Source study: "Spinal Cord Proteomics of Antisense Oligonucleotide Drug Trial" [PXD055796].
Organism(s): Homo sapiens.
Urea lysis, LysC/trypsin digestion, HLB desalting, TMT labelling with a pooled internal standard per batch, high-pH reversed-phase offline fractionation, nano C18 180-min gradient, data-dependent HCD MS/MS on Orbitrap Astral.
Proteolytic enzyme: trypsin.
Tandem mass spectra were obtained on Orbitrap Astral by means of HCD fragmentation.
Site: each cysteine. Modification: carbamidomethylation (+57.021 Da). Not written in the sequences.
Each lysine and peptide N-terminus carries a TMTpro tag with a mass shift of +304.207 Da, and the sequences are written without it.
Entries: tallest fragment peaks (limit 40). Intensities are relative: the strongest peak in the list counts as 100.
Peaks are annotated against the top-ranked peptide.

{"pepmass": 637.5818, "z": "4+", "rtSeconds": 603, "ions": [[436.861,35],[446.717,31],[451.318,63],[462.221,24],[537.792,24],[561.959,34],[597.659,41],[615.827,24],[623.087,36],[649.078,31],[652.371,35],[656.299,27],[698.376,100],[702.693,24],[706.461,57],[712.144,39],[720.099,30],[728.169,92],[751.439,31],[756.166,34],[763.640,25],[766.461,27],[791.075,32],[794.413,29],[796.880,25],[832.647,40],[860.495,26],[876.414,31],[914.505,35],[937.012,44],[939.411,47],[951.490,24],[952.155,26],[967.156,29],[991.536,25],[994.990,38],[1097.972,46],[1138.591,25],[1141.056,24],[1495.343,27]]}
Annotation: y1 451.32, y4 766.46
Leading candidate: TEDNQSSEMQLTIDSLK
ID confidence: low
Runners-up: none in contention
Neutral mass: 2546.298 Da